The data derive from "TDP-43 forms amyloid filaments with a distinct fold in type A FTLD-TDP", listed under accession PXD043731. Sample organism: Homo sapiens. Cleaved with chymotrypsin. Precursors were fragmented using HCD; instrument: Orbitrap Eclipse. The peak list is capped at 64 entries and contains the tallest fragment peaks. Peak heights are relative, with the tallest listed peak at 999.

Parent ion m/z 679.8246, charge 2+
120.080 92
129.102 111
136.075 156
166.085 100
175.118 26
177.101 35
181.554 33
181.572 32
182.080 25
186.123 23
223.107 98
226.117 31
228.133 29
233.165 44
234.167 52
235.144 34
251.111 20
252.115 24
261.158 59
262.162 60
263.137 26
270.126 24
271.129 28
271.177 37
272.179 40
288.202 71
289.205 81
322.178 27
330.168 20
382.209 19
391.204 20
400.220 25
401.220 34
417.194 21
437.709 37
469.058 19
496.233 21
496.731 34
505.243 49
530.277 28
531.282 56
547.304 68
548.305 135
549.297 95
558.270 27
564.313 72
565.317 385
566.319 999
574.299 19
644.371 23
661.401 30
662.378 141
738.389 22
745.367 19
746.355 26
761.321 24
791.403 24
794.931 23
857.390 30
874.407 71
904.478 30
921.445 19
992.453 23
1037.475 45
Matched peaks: y1 +F (166.085) | y2 +G (223.107) | y3 +V (322.178) | b2 +LN (228.133) | b5 +KM[Oxidation]A (574.299) | b7 +GN (745.367) | b8 +E (874.407) | b8^2+ (437.709) | b9 +Y (1037.475) | b8-NH3 (857.390) | imm(F) (120.080) | imm(Y) (136.075)
Proposed sequence: LNKM[Oxidation]AGNEYVGF - high, 99%
Mods: oxidation on M4
Molecular formula: C60H91N15O19S
Calculated mass: 1357.6336 Da
Precursor mass error: +0.7 ppm
Matched intensity: 17%
Bond coverage: 7 of 11
Source protein: Glutaminase kidney isoform, mitochondrial (GLS, O94925)
Protein's organism: Homo sapiens
Measured neutral mass: 1357.635 Da